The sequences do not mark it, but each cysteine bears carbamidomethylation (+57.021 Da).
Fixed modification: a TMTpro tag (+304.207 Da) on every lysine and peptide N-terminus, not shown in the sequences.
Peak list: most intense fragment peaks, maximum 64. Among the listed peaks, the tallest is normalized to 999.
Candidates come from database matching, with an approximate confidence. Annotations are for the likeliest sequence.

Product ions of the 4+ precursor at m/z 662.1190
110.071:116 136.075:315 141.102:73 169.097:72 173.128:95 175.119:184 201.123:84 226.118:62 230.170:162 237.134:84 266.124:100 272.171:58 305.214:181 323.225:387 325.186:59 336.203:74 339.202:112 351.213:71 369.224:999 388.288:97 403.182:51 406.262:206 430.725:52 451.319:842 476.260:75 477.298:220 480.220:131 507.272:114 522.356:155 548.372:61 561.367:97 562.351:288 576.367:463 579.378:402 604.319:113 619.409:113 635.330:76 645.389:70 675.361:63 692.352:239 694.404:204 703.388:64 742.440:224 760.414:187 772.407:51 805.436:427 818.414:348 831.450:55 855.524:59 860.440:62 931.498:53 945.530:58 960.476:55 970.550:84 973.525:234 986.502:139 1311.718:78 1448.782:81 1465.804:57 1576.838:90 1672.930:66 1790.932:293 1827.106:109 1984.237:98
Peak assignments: 451.319 [y1+], 805.436 [b5+], 579.378 [y2+], 136.075 [imm. Y], 1790.932 [b14+], 562.351 [y2-NH3+], 973.525 [b7+], 742.440 [y3+], 305.214 [intact tag], 480.220 [int HQVD], 110.071 [imm. H], 604.319 [int PLQHQ], 339.202 [int PLQ], 561.367 [y2-H2O+], 1576.838 [b12+], 970.550 [y5+], 1448.782 [b11+], 1311.718 [b10+], 476.260 [int PLQH], 1672.930 [y11+], 703.388 [int PLQHQV], 855.524 [y4+], 945.530 [a7+]
Top candidate: LGQSDPAPLQHQVDIYQK (99%)
Chemical formula: C106[13C]14H191N27[15N]4O35
Calculated monoisotopic mass: 2644.4470 Da
Error: -0.0 ppm
Intensity explained: 43%
Bond coverage: 10 of 17
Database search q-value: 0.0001
Observed mass: 2644.447 Da
Stretches of unproven order: L1-D5, P6-A7, P8-Q10

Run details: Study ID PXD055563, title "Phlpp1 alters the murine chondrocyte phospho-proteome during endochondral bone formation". The biological source of the sample is Mus musculus. Sample details: material: chondrocytes; extract: total protein (unenriched); fraction: 04. Proteins were digested with trypsin. These spectra were measured on Orbitrap Fusion Lumos.